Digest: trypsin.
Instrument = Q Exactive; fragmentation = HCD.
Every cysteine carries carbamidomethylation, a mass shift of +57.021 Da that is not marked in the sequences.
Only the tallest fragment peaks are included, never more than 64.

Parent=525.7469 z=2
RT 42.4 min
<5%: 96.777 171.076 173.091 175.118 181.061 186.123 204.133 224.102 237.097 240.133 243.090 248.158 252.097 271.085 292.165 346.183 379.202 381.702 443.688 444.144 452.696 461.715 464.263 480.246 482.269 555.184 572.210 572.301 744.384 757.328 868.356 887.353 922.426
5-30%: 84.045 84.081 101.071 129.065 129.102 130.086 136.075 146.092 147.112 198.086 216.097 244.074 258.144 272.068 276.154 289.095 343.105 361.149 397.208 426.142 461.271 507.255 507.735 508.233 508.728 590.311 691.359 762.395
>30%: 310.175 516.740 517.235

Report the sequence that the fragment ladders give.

Given a precursor m/z of 525.7469 and a charge of 2+, the neutral mass equals 1049.479 Da.

Beginning at water plus a proton (19.018), read the y ions from the C-terminus:
y1 147.112: +128.094 = K
y2 276.154: +129.042 = E
y4 461.271: +185.117 = possibly G + K (order not shown)
y5 590.311: +129.040 = E
y6 691.359: +101.048 = T
y7 762.395: +71.036 = A
y8 922.426: +160.031 = C(+57.02)
From: last y ion; to: whole peptide (MH+); difference: 128.06 = Q

These singly charged ions give only part of the sequence: QCATE[185.117]EK.

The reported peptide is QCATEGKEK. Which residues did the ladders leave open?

Gap 185.117 -> GK (185.116)
Total: 1049.481 Da calculated, 1049.479 Da from the precursor.

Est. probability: 99%
Ions assigned:
517.235: p-NH3++
516.740: p-H2O++
129.102: y1-H2O+
762.395: y7+
147.112: y1+
272.068: b2-NH3+
461.271: y4+
691.359: y6+
101.071: a1+
84.081: imm K-NH3
590.311: y5+
343.105: b3-NH3+
130.086: y1-NH3+
289.095: b2+
258.144: y2-H2O+
276.154: y2+
84.045: imm E-H2O
381.702: y7++
461.715: y8++
757.328: b7-H2O+
922.426: y8+
186.123: internal-GK
443.688: b8-H2O++
887.353: b8-NH3+
271.085: b2-H2O+
572.210: b5-H2O+
452.696: b8++
744.384: y7-H2O+
173.091: internal-AT
572.301: y5-H2O+
346.183: y6++